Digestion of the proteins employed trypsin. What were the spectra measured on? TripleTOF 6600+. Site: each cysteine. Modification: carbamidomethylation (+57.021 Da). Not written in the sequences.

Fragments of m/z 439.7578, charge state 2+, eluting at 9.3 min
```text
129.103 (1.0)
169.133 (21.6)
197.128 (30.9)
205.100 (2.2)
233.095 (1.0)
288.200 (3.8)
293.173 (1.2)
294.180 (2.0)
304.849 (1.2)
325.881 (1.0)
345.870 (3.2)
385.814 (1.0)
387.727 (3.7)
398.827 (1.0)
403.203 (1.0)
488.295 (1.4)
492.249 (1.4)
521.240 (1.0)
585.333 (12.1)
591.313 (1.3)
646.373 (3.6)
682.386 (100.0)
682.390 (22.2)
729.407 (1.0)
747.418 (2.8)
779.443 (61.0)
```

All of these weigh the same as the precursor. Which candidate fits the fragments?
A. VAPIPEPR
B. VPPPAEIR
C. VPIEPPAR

Answer: B
Compare the matched b and y ions: 1 for A, 8 for B and 3 for C.

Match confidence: almost certain
Peak annotations: 288.200 (y2) | 585.333 (y5) | 293.173 (y5 2+) | 682.390 (y6) | 779.443 (y7) | 197.128 (b2) | 294.180 (b3) | 591.313 (b6) | 169.133 (a2)